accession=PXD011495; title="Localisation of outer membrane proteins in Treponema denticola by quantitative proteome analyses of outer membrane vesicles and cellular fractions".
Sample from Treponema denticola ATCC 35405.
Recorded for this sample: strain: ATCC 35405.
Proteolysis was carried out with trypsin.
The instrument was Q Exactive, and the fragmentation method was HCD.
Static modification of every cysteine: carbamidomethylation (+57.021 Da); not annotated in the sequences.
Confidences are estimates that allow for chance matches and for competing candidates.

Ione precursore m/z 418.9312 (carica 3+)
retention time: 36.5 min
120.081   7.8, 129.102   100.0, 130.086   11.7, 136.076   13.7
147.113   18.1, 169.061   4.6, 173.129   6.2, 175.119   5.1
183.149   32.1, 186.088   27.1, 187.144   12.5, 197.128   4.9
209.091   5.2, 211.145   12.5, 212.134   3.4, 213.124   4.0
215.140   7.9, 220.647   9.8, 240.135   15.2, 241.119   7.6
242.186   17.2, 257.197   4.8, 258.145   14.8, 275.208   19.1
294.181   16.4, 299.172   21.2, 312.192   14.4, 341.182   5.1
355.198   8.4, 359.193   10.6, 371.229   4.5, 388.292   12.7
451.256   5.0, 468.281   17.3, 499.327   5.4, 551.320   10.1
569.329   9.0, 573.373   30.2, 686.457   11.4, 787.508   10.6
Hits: {"KEPITLGQLKK": 0.99}
Chemical formula: C57H103N15O16
Backbone bonds with an ion: 8 of 10
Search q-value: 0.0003
Source protein: peptidylprolyl isomerase (TDE_1658, Q73M52)
Species: Treponema denticola
Peak annotations:
120.081   7.8 "n/a", 129.102   100.0 "y1-18", 130.086   11.7 "y1-17", 136.076   13.7 "n/a"
147.113   18.1 "y1", 169.061   4.6 "n/a", 173.129   6.2 "n/a", 175.119   5.1 "n/a"
183.149   32.1 "n/a", 186.088   27.1 "n/a", 187.144   12.5 "n/a", 197.128   4.9 "n/a"
209.091   5.2 "n/a", 211.145   12.5 "n/a", 212.134   3.4 "n/a", 213.124   4.0 "n/a"
215.140   7.9 "n/a", 220.647   9.8 "n/a", 240.135   15.2 "b2-18", 241.119   7.6 "b2-17"
242.186   17.2 "n/a", 257.197   4.8 "y2-18", 258.145   14.8 "b2", 275.208   19.1 "y2"
294.181   16.4 "int PIT-18", 299.172   21.2 "int LGQ", 312.192   14.4 "int PIT", 341.182   5.1 "n/a"
355.198   8.4 "b3", 359.193   10.6 "n/a", 371.229   4.5 "n/a", 388.292   12.7 "y3"
451.256   5.0 "b4-17", 468.281   17.3 "b4", 499.327   5.4 "y9(2+)", 551.320   10.1 "b5-18"
569.329   9.0 "b5", 573.373   30.2 "y5", 686.457   11.4 "y6", 787.508   10.6 "y7"